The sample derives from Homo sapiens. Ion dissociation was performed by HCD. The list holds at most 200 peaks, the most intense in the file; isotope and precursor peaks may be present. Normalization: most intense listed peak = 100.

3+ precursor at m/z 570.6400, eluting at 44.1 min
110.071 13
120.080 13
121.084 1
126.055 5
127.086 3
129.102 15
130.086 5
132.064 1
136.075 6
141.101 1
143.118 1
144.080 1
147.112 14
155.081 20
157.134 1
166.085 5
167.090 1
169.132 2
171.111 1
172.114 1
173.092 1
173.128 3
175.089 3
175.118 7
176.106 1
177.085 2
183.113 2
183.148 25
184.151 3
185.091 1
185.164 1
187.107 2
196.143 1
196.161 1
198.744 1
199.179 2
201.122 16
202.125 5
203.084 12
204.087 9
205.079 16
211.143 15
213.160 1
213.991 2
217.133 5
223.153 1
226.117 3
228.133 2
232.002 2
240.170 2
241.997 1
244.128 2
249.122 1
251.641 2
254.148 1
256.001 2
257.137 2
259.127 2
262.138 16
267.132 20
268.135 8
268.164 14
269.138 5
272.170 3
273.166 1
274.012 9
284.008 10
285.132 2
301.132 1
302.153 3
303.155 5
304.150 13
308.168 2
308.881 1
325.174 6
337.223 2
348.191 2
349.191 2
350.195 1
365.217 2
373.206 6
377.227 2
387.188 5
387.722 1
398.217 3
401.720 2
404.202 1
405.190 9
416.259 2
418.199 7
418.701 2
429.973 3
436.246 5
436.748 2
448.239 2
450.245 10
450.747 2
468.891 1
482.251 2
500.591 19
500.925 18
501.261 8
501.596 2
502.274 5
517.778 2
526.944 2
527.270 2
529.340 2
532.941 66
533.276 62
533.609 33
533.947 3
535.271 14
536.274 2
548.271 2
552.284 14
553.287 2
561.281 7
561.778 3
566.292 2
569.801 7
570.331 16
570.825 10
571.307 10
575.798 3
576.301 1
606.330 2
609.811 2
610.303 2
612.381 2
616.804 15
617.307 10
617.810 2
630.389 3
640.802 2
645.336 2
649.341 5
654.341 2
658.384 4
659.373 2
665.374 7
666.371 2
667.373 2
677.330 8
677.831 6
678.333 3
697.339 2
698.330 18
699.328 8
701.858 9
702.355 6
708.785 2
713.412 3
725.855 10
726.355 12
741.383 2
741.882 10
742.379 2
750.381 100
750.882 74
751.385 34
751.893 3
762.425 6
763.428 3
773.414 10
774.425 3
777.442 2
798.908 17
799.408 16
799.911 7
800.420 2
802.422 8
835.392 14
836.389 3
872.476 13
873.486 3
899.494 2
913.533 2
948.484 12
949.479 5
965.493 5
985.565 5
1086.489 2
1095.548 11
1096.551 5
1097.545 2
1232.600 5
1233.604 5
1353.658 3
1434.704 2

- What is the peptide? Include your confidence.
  {"IPPGIHFLHYSSVDK": "high, 90%"}

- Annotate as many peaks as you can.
  110.071 immonium H, 120.080 immonium F, 121.084 immonium F isotope, 127.086 int(PG-28), 129.102 y1-18, 130.086 y1-17, 136.075 immonium Y, 143.118 int(GI-28), 147.112 y1, 155.081 int(PG), 171.111 int(GI), 183.148 a2, 184.151 a2 isotope, 187.107 int(SV), 211.143 b2, 244.128 y2-18, 257.137 int(HF-28), 262.138 y2, 268.164 int(PGI), 285.132 int(HF), 308.168 int(GIH), 337.223 a4, 365.217 b4, 398.217 int(IHF), 418.199 y7(2+), 418.701 y7(2+) isotope, 448.239 y4, 500.591 y13(3+), 500.925 y13(3+) isotope, 501.261 y13(3+) 2nd isotope, 501.596 y13(3+) 3rd isotope, 502.274 int(PPGIH), 532.941 y14(3+), 533.276 y14(3+) isotope, 533.609 y14(3+) 2nd isotope, 533.947 y14(3+) 3rd isotope, 535.271 y5, 536.274 y5 isotope, 548.271 y9(2+), 561.281 int(FLHY), 616.804 y10(2+), 617.307 y10(2+) isotope, 617.810 y10(2+) 2nd isotope, 649.341 int(PPGIHF), 665.374 int(PGIHFL), 666.371 int(PGIHFL) isotope, 698.330 y6, 699.328 y6 isotope, 701.858 y12(2+), 702.355 y12(2+) isotope, 741.383 y13-18(2+), 750.381 y13(2+), 750.882 y13(2+) isotope, 751.385 y13(2+) 2nd isotope, 751.893 y13(2+) 3rd isotope, 762.425 b7, 763.428 b7 isotope, 798.908 y14(2+), 799.408 y14(2+) isotope, 799.911 y14(2+) 2nd isotope, 800.420 y14(2+) 3rd isotope, 835.392 y7, 836.389 y7 isotope, 948.484 y8, 1095.548 y9, 1096.551 y9 isotope, 1097.545 y9 2nd isotope, 1232.600 y10, 1233.604 y10 isotope